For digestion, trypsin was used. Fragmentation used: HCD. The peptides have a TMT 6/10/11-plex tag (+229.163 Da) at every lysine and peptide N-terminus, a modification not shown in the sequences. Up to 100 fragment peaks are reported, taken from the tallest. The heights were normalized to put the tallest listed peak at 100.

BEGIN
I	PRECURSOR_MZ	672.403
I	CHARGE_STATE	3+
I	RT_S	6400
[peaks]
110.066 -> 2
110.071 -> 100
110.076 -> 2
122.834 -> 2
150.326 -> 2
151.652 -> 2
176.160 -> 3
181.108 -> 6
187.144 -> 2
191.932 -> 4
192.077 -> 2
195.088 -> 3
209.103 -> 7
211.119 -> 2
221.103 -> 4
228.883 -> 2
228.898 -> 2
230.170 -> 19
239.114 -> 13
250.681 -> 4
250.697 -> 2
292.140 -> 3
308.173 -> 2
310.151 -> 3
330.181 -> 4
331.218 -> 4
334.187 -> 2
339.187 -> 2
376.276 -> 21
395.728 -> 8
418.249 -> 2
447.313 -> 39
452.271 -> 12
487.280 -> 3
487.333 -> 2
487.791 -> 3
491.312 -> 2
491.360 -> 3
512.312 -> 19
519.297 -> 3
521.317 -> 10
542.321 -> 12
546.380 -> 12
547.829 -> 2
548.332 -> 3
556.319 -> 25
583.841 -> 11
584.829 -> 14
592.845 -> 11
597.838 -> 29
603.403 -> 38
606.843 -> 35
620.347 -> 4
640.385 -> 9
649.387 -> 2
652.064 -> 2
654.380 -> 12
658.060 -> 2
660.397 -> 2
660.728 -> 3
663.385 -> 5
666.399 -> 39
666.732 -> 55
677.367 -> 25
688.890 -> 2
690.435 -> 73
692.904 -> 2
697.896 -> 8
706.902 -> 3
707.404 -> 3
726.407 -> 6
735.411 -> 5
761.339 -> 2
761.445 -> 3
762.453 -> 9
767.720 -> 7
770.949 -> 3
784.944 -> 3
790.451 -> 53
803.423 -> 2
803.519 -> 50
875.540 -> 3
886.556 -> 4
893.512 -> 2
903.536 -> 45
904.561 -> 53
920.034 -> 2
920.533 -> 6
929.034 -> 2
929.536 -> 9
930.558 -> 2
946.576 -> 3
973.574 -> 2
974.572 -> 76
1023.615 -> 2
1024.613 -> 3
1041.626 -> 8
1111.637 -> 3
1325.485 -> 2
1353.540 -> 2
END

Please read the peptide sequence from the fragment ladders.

Charge 3+ and m/z 672.403 put the neutral mass of the precursor at 2014.187 Da.

Here is the y series, read from the C-terminus and starting from water plus a proton (19.018):
y1 376.276: +357.258 = K(+229.16)
y2 447.313: +71.037 = A
y3 546.380: +99.067 = V
y4 603.403: +57.023 = G
y5 690.435: +87.032 = S
y6 803.519: +113.084 = L/I
y7 904.561: +101.042 = T
y8 1041.626: +137.065 = H
The last y ion falls 973.57 short of MH+, which corresponds to an open gap

From a start of one proton (1.007), the b ions read from the N-terminal end:
b1 331.218: +330.211 = T with the terminal +229.16
b2 418.249: +87.031 = S
b3 519.297: +101.048 = T
b4 620.347: +101.050 = T
b5 677.367: +57.020 = G
b6 790.451: +113.084 = L/I
b7 903.536: +113.085 = L/I
b8 974.572: +71.036 = A
b9 1111.637: +137.065 = H

Peptide: TSTTGLLAHTLSGVAK | calculated mass: 2014.183 Da. These steps cannot tell L from I.

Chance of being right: 99%
Annotation:
110.071 → H immonium
181.108 → internal-AH-CO
209.103 → internal-AH
211.119 → internal-HT-CO
221.103 → internal-HT-H2O
230.170 → tag ion
239.114 → internal-HT
292.140 → internal-AHT-H2O
310.151 → internal-AHT
331.218 → b1
376.276 → y1
418.249 → b2
447.313 → y2
512.312 → y8-H2O^2
519.297 → b3
521.317 → y8^2
546.380 → y3
547.829 → y9-H2O^2
548.332 → y9-H2O^2 isotope
556.319 → b9^2
597.838 → b10-H2O^2
603.403 → y4
606.843 → b10^2
620.347 → b4
654.380 → b11-H2O^2
663.385 → b11^2
666.399 → precursor-H2O^3
666.732 → precursor-NH3^3
677.367 → b5
690.435 → y5
697.896 → b12-H2O^2
706.902 → b12^2
707.404 → b12^2 isotope
726.407 → b13-H2O^2
735.411 → b13^2
762.453 → a6
784.944 → b14^2
790.451 → b6
803.519 → y6
875.540 → a7
886.556 → y7-H2O
903.536 → b7
904.561 → y7
946.576 → a8
974.572 → b8
1023.615 → y8-H2O
1024.613 → y8-H2O isotope
1041.626 → y8
1111.637 → b9